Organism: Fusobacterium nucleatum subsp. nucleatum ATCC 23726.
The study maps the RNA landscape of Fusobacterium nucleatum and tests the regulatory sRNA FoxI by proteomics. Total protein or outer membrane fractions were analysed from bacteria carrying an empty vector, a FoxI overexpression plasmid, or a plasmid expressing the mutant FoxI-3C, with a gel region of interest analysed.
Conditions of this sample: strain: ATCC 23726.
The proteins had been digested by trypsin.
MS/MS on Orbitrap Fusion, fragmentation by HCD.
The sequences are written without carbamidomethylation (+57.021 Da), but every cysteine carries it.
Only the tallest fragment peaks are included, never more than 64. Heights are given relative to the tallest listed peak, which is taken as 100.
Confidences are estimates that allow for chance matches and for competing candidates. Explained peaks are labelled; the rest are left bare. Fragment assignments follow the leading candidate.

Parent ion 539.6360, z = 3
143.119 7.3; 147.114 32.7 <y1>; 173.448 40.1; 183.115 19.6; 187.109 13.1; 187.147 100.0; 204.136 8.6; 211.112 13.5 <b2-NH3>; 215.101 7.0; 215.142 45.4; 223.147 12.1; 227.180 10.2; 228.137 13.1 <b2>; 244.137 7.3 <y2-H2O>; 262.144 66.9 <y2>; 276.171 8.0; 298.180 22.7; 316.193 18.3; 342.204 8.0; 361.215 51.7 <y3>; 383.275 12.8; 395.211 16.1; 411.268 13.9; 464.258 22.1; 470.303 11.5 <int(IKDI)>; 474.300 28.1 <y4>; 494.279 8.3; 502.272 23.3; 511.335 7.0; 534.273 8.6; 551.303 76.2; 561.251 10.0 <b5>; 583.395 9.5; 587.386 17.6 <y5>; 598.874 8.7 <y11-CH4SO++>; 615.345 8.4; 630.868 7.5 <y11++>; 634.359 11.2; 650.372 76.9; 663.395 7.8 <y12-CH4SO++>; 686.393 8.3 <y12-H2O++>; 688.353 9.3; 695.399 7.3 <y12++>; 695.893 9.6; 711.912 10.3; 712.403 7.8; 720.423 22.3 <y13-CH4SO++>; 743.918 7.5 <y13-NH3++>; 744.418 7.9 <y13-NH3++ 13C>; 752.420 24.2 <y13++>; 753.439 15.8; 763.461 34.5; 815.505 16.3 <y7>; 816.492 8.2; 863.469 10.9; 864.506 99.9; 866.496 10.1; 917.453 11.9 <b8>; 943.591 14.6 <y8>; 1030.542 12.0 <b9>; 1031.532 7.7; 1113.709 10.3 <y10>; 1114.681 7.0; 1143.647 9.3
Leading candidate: LNEM[+15.9949]GIKDILIVDK
How sure: 99%
Calculated monoisotopic mass: 1615.8855 Da | Mass error: +0.4 ppm | Bonds covered: 13 of 13 | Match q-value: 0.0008 | Protein's organism: Fusobacterium nucleatum | Neutral mass: 1615.886 Da | Order taken from the database: none